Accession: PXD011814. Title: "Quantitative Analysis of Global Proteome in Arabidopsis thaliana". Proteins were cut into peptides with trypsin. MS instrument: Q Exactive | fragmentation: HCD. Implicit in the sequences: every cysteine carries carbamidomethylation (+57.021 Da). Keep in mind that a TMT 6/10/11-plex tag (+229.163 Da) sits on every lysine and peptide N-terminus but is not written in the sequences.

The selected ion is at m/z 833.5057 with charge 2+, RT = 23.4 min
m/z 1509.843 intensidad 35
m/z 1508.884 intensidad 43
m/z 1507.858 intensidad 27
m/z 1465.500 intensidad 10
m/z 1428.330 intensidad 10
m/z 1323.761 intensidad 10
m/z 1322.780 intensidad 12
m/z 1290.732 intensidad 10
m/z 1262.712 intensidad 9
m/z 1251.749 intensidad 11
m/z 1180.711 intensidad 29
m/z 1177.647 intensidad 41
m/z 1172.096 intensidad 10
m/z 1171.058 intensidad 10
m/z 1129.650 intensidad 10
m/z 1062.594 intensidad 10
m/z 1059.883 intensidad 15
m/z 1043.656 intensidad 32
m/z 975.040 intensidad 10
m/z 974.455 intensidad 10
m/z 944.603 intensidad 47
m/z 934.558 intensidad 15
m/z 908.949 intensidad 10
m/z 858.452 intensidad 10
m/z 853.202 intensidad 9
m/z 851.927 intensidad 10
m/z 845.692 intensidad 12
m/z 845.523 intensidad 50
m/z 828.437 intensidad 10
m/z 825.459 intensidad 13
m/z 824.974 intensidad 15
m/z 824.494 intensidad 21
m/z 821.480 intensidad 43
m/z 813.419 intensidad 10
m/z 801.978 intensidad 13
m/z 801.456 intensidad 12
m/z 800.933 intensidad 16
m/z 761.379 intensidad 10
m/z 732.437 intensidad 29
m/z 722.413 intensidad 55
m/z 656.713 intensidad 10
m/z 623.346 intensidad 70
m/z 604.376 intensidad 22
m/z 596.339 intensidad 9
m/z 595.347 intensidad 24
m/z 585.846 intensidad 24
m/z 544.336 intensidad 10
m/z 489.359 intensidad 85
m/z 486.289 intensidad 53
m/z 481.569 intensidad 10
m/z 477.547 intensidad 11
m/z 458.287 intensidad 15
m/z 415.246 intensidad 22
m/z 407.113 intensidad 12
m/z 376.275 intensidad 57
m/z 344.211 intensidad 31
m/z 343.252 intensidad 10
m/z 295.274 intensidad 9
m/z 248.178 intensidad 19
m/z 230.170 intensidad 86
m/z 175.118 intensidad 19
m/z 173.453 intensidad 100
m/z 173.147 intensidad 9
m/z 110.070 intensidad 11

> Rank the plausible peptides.
1) NAAHVVLQDLK 0.99

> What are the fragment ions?
- imm(H), 110.070
- whole tag, 230.170
- b1, 344.211
- y1, 376.275
- b2, 415.246
- a3, 458.287
- b3, 486.289
- y2, 489.359
- a4, 595.347
- y3, 604.376
- b4, 623.346
- b5, 722.413
- y4, 732.437
- b6, 821.480
- p-H2O 2+, 824.494
- p-NH3 2+, 824.974
- y5, 845.523
- b7, 934.558
- y6, 944.603
- y7, 1043.656
- b9, 1177.647
- y8, 1180.711
- y9, 1251.749
- b10, 1290.732
- y10, 1322.780

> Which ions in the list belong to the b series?
b1, b2, b3, b4, b5, b6, b7, b9 and b10.

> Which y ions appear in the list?
y1, y2, y3, y4, y5, y6, y7, y8, y9 and y10.